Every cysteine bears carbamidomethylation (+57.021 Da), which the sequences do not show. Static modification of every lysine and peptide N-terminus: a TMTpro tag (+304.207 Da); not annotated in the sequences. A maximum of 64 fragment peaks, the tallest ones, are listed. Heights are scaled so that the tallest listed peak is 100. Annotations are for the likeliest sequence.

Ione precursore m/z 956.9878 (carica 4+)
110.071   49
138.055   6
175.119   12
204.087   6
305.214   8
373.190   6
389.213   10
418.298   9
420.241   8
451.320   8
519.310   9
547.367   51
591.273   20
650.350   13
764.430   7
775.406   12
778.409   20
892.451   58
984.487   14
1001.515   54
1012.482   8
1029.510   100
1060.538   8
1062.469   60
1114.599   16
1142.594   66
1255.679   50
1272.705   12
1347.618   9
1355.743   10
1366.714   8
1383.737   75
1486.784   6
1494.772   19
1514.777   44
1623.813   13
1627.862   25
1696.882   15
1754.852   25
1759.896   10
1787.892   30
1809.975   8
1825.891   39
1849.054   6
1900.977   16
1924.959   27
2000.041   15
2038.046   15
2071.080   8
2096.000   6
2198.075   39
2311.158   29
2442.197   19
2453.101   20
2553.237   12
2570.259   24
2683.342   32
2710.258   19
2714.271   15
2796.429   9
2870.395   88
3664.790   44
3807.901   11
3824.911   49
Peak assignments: 175.119 is y1+ +R, 389.213 is y3+ +DV, 591.273 is y5+ +SD, 1062.469 is y10+, 1494.772 is y11+ +K, 1623.813 is y12+ +E, 1754.852 is y13+ +M, 1825.891 is y14+ +A, 1924.959 is y15+ +V, 2038.046 is y16+ +L, 2198.075 is y17+ +C, 2311.158 is y18+ +L, 2442.197 is y19+ +M, 2570.259 is y20+ +Q, 2683.342 is y21+ +L, 2796.429 is y22+ +L, 420.241 is b1+ +D, 519.310 is b2+ +V, 650.350 is b3+ +M, 778.409 is b4+ +Q, 892.451 is b5+ +N, 1029.510 is b6+ +H, 1142.594 is b7+ +L, 1255.679 is b8+ +L, 1383.737 is b9+ +Q, 1514.777 is b10+ +M, 1627.862 is b11+ +L, 1787.892 is b12+ +C, 1900.977 is b13+ +L, 2000.041 is b14+ +V, 2071.080 is b15+ +A, 2553.237 is y20-NH3+, 1012.482 is b6-NH3+, 1366.714 is b9-NH3+, 1001.515 is a6+, 1114.599 is a7+, 1355.743 is a9+, 1486.784 is a10+, 1759.896 is a12+, 3824.911 is precursor+, 373.190 is int(LQM), 764.430 is int(AMEK), 110.071 is imm(H), 305.214 is tag ion
Hits:
1. DVMQNHLLQMLCLVAMEKPASTDSDDVR | high
Theoretical neutral mass: 3823.9226 Da | Precursor mass error: -0.1 ppm | Matched intensity: 76% | Bonds covered: 21 of 27 | From protein: Glucose-6-phosphate 1-dehydrogenase (G6pdx, P05370) | Organism: Rattus norvegicus

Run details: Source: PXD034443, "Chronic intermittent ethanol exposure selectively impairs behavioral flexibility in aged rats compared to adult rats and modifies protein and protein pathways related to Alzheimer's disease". organism=Rattus norvegicus. Sample details: material: hippocampus; time: aged (70 weeks old at start); tmt mix: ethanol gavage and water gavage rats; fraction: 16. Enzyme: trypsin. Instrument: Q Exactive HF.